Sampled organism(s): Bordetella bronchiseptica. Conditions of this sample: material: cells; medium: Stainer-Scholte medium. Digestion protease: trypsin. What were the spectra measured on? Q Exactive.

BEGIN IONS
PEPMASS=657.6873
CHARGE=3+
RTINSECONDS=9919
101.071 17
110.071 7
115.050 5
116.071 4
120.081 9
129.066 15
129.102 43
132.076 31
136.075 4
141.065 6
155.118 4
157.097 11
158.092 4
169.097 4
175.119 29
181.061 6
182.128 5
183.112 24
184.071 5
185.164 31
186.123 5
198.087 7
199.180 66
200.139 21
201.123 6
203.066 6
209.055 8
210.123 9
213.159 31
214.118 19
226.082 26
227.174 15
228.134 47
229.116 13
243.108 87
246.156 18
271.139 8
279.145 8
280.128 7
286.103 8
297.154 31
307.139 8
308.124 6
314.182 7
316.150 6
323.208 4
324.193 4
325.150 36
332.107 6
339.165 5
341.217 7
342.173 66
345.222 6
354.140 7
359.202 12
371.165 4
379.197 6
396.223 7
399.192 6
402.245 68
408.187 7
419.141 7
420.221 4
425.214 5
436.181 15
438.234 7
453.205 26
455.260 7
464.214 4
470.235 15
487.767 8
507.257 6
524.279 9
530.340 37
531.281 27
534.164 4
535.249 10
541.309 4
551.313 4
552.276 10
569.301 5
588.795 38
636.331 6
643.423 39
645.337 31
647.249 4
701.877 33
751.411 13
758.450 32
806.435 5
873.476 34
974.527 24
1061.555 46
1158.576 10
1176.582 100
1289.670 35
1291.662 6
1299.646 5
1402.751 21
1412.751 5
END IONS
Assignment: AGVNQVLIDSTDDLKGVAR
Est. probability: 99%
Modifications: none; Formula: C83H143N25O30; Theoretical neutral mass: 1970.0433 Da; Mass error: -1.6 ppm; Intensity explained: 78%; Backbone bonds with an ion: 17 of 18; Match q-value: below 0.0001; From protein: Phenylacetic acid degradation protein paaN (paaN, A0ABR4RAE5); Residues: 310-328; Species: Bordetella bronchiseptica; Neutral mass: 1970.040 Da; Stretches of unproven order: A1-G2
Labelled peaks: 1176.582 is y11+, 243.108 is internal NQ, 402.245 is y4+, 199.180 is internal LI-CO, 342.173 is b4+, 228.134 is b3+, 1061.555 is y10+, 129.102 is internal GV-CO, 643.423 is y6+, 588.795 is y11++, 530.340 is y5+, 325.150 is b4-NH3+, 1289.670 is y12+, 873.476 is y8+, 701.877 is y13++, 758.450 is y7+, 645.337 is y12++, 185.164 is internal VL-CO, 213.159 is internal VL, 175.119 is y1+, 531.281 is y10++, 453.205 is b5-NH3+, 974.527 is y9+, 1402.751 is y13+, 200.139 is a3+, 214.118 is internal VN, 246.156 is y2+, 101.071 is a2+, 470.235 is b5+, 227.174 is internal LI, 129.066 is b2+, 751.411 is y14++, 229.116 is internal ID, 157.097 is internal GV, 1158.576 is y11-H2O+, 552.276 is b6-NH3+, 210.123 is b3-H2O+, 271.139 is internal GVN, 487.767 is y9++, 341.217 is internal QVL, 455.260 is internal NQVL, 419.141 is internal DSTD, 314.182 is a4+, 636.331 is y12-H2O++, 345.222 is y3+, 203.066 is internal DS, 201.123 is internal ID-CO, 316.150 is internal IDS, 332.107 is internal TDD, 569.301 is b6+, 806.435 is y15-H2O++, 186.123 is internal KG, 158.092 is y1-NH3+, 541.309 is a6+